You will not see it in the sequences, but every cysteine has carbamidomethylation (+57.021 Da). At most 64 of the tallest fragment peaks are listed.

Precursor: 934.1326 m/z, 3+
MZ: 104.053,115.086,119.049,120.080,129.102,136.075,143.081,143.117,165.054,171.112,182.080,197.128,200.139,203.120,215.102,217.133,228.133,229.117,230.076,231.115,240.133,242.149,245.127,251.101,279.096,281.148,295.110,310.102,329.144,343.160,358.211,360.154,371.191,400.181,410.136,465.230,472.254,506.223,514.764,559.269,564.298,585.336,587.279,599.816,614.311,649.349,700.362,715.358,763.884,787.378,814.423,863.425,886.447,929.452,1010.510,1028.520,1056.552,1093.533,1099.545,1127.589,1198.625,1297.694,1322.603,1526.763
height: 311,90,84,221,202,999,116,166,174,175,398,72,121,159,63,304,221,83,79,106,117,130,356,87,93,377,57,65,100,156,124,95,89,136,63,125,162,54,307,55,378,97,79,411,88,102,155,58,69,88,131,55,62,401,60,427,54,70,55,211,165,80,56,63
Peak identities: y1 182.080; y2 281.148; b2 143.081; b3 242.149; b4 371.191; b6 614.311; b7 715.358; b8 814.423; b9 929.452; b9^2+ 465.230; b10 1028.520; b10^2+ 514.764; b11 1127.589; b11^2+ 564.298; b12 1198.625; b12^2+ 599.816; b13 1297.694; b13^2+ 649.349; b15 1526.763; b15^2+ 763.884; b10-H2O 1010.510; a2 115.086; internal AV-CO 143.117; internal AV 171.112; internal IN-CO 200.139; internal MV-CO 203.120; internal VD 215.102; internal PF-CO 217.133; internal IN 228.133; internal VE 229.117; internal ND 230.076; internal MV 231.115; internal PF 245.127; internal DY-CO 251.101; internal DY 279.096; internal YM 295.110; internal VND 329.144; internal NID 343.160; internal PFI 358.211; internal DPF 360.154; internal AVND 400.181; internal DYM 410.136; internal PFIN 472.254; internal NIDY 506.223; internal PFINI 585.336; internal PFINID 700.362; immonium M 104.053; immonium F 120.080; immonium Y 136.075
Shortlist:
* AAVEKDTVDVVAVNDPFINIDYMVY: 0.99
Modified residues: none
Formula: C127H194N28O41S
Error: +3.0 ppm
Cleavages seen: 14 of 24
Cleavage: one end was not made by the enzyme
Order taken from the database: K5-D6, N14-D15, P16-M23

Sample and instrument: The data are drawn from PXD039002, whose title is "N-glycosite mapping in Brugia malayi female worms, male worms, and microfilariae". Species: Brugia malayi. Digested with trypsin. Mass spectrometer: Q Exactive.